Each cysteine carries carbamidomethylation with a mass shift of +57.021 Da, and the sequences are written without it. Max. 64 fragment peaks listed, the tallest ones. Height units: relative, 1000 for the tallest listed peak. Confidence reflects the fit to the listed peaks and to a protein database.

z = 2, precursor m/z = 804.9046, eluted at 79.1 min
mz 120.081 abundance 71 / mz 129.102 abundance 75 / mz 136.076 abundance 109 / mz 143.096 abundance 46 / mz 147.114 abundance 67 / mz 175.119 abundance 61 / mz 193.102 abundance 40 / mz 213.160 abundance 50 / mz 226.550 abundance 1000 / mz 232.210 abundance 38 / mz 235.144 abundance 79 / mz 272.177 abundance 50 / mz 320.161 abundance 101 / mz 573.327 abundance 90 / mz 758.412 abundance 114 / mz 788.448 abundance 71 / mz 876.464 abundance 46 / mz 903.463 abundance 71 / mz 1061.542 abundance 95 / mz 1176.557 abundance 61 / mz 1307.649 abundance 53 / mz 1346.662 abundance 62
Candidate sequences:
1) VYGLDSADGAVLWSR | high, 99%
Monoisotopic mass: 1607.7944 Da
Cleavages seen: 7 of 14
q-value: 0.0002
From protein: ER membrane protein complex subunit 1 (FOMPIDRAFT_1163474, S8E5L5)
Neutral mass: 1607.795 Da
Matched peaks:
- 175.119: y1
- 788.448: y7
- 903.463: y8
- 1061.542: y10
- 1176.557: y11
- 1346.662: y13
- 320.161: b3
- 235.144: a2
- 136.076: immonium Y

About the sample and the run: Sample: Fomitopsis pinicola. Peptides were produced with trypsin as the protease. The data come from Orbitrap Exploris 480.